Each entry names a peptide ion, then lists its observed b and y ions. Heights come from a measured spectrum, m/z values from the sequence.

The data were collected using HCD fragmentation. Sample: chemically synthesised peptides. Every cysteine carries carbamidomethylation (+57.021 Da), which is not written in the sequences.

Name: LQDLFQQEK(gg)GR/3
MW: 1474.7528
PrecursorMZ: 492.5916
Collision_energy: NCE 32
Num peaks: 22
175.12 11 y1
232.14 51 y2
237.64 1 y3 2+
242.15 47 b2
302.16 1 y4 2+
357.18 95 b3
366.19 3 y5 2+
430.22 8 y6 2+
470.26 32 b4
474.28 80 y3
503.76 23 y7 2+
560.30 4 y8 2+
603.32 97 y4
617.33 15 b5
617.81 5 y9 2+
681.84 3 y10 2+
731.38 100 y5
745.39 4 b6
859.44 45 y6
1006.51 24 y7
1119.59 4 y8
1234.62 1 y9

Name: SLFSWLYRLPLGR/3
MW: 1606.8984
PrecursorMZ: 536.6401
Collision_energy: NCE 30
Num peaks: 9
201.12 10 b2
437.77 3 y7 2+
442.28 3 y4
494.31 5 y8 2+
555.36 1 y5
587.35 10 y9 2+
630.86 32 y10 2+
704.40 100 y11 2+
760.94 2 y12 2+

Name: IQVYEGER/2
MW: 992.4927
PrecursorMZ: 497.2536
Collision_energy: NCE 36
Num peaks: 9
175.12 14 y1
242.15 35 b2
327.15 2 y5 2+
341.22 3 b3
361.18 26 y3
490.23 14 y4
653.29 55 y5
752.36 100 y6
880.42 20 y7

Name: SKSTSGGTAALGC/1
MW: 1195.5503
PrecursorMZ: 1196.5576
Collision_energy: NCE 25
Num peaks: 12
349.15 3 y3
420.19 3 y4
605.29 4 b7
649.30 4 y7
706.34 26 b8
777.37 30 b9
793.35 8 y9
848.41 49 b10
894.40 6 y10
961.49 100 b11
981.43 14 y11
1018.52 38 b12

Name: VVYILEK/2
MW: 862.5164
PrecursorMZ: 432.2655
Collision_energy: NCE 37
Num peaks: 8
147.11 70 y1
199.14 37 b2
276.16 73 y2
362.21 3 b3
389.24 100 y3
502.32 25 y4
665.39 27 y5
764.46 6 y6

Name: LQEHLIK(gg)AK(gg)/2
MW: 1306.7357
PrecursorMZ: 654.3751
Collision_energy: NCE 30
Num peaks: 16
242.15 38 b2
261.16 100 y1
332.19 89 y2
371.19 15 b3
508.25 39 b4
533.80 11 y7 2+
574.33 66 y3
621.34 66 b5
687.41 27 y4
734.42 67 b6
800.50 13 y5
937.56 25 y6
976.56 54 b7
1047.59 49 b8
1066.60 29 y7
1194.66 6 y8